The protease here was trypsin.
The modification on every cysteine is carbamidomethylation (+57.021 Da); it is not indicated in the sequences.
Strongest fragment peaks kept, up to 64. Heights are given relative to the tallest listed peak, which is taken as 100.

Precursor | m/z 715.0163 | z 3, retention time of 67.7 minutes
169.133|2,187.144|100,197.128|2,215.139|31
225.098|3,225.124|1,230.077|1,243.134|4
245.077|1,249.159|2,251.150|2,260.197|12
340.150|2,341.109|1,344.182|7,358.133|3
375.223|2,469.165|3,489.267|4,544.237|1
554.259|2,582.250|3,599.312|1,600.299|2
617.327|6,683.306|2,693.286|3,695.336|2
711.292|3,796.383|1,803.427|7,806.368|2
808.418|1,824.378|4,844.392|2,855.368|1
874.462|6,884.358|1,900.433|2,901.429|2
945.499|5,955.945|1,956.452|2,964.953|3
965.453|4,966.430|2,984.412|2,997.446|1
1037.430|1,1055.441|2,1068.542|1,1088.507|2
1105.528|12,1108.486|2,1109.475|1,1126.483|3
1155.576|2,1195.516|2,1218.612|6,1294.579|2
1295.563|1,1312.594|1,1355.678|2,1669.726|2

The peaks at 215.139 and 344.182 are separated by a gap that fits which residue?
The separation is 129.043, consistent with glutamate (E) at residue mass 129.043.

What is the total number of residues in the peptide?
19 residues in total.

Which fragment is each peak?
187.144 (a2) | 197.128 (b2-H2O) | 215.139 (b2) | 225.098 (int SH) | 225.124 (int LE-H2O) | 230.077 (int ND) | 243.134 (int LE) | 245.077 (int DE) | 251.150 (int HL) | 260.197 (y2) | 344.182 (b3) | 358.133 (int QND) | 375.223 (y3) | 469.165 (int DESH) | 489.267 (y4) | 599.312 (y5-H2O) | 600.299 (y5-NH3) | 617.327 (y5) | 803.427 (y7) | 874.462 (y8) | 900.433 (y16²⁺) | 945.499 (y9) | 955.945 (y17-H2O²⁺) | 956.452 (y17-H2O²⁺ isotope) | 964.953 (y17²⁺) | 965.453 (y17²⁺ isotope) | 1088.507 (y10-NH3) | 1105.528 (y10) | 1218.612 (y11) | 1355.678 (y12)

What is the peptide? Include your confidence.
- TLELDESHLCAASVQNDIK (prob. 99%)

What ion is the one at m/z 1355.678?
The peak at m/z 1355.678 comes from y12, that is, the last 12 residues (HLCAASVQNDIK), charge 1+.

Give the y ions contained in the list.
y2, y3, y4, y5, y7, y8, y9, y10, y11, y12, y16 and y17.